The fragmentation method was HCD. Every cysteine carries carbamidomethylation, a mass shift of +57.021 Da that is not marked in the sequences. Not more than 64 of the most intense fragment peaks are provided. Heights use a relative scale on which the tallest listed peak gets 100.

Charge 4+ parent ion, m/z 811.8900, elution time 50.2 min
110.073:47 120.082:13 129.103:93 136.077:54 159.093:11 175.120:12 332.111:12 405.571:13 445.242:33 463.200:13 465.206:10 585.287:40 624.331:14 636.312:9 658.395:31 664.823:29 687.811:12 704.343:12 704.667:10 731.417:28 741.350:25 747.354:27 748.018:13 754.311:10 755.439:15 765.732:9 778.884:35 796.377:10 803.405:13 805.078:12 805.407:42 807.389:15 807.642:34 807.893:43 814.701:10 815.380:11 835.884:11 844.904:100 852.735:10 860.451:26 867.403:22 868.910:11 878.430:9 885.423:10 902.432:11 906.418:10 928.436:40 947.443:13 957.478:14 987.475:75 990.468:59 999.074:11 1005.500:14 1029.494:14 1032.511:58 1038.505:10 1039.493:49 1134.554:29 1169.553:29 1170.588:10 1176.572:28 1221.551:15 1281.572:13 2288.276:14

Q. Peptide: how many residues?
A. The peptide is 28 residues long.

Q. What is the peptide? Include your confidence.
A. KFWEVISDEHGIDPTGTYHGDSDLQLER
P(correct): 99%
Runners-up: none

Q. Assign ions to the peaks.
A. 175.120 [y1]; 658.395 [y5]; 860.451 [y7]; 1032.511 [y9]; 1169.553 [y10]; 585.287 [y10(2+)]; 796.377 [y14(2+)]; 844.904 [y15(2+)]; 902.432 [y16(2+)]; 987.475 [y18(2+)]; 704.343 [y19(3+)]; 747.354 [y20(3+)]; 1221.551 [y22(2+)]; 814.701 [y22(3+)]; 885.423 [y24(3+)]; 928.436 [y25(3+)]; 990.468 [y26(3+)]; 1039.493 [y27(3+)]; 1005.500 [b8]; 1134.554 [b9]; 636.312 [b10(2+)]; 664.823 [b11(2+)]; 778.884 [b13(2+)]; 1038.505 [b18(2+)]; 957.478 [y8-H2O]; 835.884 [y15-H2O(2+)]; 868.910 [b15-H2O(2+)]; 1029.494 [b18-H2O(2+)]; 807.389 [p-H2O(4+)]; 807.642 [p-NH3(4+)]; 332.111 [SDE internal]; 463.200 [FWE internal]; 110.073 [immonium H]; 120.082 [immonium F]; 136.077 [immonium Y]; 159.093 [immonium W]; 807.893 [p-NH3(4+) 13C]

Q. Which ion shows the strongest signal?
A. The peak at m/z 844.904 is the ion y15(2+), which here means the last 15 residues (PTGTYHGDSDLQLER), charge 2+.

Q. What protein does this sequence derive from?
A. Tubulin beta-4A chain (TUBB4A, P04350), residues 19 to 46; number of other genes with the same peptide: 1.

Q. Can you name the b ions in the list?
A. b8, b9, b10, b11, b13 and b18.